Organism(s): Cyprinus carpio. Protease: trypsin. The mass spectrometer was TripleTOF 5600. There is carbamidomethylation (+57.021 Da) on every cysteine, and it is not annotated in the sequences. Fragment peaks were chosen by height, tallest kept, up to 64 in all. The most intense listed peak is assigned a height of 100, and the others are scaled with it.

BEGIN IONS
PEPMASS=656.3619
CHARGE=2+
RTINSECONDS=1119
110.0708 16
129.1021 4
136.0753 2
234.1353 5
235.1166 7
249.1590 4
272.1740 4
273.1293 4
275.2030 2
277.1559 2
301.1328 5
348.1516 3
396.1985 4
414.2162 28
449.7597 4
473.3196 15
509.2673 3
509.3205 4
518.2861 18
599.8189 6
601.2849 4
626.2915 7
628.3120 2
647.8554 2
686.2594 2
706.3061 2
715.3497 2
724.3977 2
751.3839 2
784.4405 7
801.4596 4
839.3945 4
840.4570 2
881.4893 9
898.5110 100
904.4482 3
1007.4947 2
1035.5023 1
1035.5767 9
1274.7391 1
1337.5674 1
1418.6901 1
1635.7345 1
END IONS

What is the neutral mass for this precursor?
It comes to 1310.709 Da, via (m/z − 1.00728) × 2.

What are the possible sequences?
{"IYHPNVDKLGR": "99%"}

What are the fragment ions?
  110.0708 imm H
  136.0753 imm Y
  249.1590 a2+
  277.1559 b2+
  396.1985 b3-H2O+
  414.2162 b3+
  449.7597 y8++
  473.3196 y4+
  518.2861 y9++
  599.8189 y10++
  647.8554 prec-NH3++
  784.4405 y7-NH3+
  801.4596 y7+
  839.3945 b7+
  881.4893 y8-NH3+
  898.5110 y8+
  1035.5767 y9+

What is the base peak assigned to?
m/z 898.5110 is assigned as y8+, that is, the last 8 residues (PNVDKLGR), charge 1+.